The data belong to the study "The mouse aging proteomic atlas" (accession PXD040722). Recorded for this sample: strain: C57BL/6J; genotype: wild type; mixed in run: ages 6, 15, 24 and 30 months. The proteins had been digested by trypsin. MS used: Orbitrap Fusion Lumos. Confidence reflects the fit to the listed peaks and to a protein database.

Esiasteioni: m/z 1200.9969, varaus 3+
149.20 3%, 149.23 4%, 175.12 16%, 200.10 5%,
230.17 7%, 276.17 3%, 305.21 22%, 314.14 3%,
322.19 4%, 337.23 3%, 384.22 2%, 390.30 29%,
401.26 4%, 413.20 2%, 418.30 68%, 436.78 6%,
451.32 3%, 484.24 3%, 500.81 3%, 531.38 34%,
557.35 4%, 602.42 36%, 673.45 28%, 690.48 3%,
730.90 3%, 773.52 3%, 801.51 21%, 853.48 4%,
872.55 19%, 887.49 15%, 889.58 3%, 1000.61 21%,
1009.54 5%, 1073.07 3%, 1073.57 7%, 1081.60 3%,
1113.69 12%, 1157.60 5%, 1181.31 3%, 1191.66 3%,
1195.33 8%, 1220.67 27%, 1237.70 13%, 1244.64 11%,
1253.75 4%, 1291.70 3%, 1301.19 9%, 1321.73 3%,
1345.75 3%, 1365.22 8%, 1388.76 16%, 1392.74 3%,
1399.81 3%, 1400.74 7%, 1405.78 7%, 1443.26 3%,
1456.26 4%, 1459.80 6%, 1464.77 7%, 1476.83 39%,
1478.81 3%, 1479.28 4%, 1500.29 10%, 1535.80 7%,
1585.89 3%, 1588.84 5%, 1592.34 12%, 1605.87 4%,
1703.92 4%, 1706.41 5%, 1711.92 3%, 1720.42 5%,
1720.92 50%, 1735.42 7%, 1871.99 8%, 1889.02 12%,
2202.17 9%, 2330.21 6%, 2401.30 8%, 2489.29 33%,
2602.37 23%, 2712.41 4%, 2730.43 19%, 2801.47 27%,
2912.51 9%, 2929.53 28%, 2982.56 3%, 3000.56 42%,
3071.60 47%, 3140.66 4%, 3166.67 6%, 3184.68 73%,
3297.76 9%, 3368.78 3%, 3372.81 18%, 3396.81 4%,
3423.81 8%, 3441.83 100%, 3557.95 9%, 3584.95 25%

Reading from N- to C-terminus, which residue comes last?
Arginine (R)

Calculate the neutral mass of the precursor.
Computed: 3599.969 Da. Method: (m/z − 1.00728) × 3.

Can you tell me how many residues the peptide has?
Length: 33 residues.

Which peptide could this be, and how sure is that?
[+304.2071]-ILAAQAQLSAQGGAQPSVEAPAPPRPTATQLTR (confidence 99%)

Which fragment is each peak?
{"y1": 175.12, "y2": 276.17, "y8": 887.49, "y11": 1237.70, "y13": 1405.78, "y14": 1476.83, "y15": 1605.87, "y18": 1889.02, "y21(2+)": 1073.07, "y22": 2202.17, "y23": 2330.21, "y25(2+)": 1244.64, "y26(2+)": 1301.19, "y27(2+)": 1365.22, "y28(2+)": 1400.74, "y29(2+)": 1464.77, "y30(2+)": 1500.29, "y31(2+)": 1535.80, "y32(2+)": 1592.34, "b1": 418.30, "b2": 531.38, "b3": 602.42, "b4": 673.45, "b5": 801.51, "b6": 872.55, "b7": 1000.61, "b8": 1113.69, "b11": 1399.81, "y11-NH3": 1220.67, "y12-NH3": 1291.70, "y13-NH3": 1388.76, "y14-NH3": 1459.80, "y15-NH3": 1588.84, "y18-NH3": 1871.99, "y27-NH3": 2712.41, "y29-NH3(2+)": 1456.26, "y32-NH3": 3166.67, "b10-H2O": 1253.75, "a1": 390.30, "a5": 773.52, "p-NH3(3+)": 1195.33, "int AQ": 200.10, "int AQGG": 314.14, "int LAAQ": 384.22, "int PSVE": 413.20, "int PSVEA": 484.24, "intact tag": 305.21}

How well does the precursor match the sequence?
Since the calculated m/z is 1200.9976, the error works out to -0.5 ppm.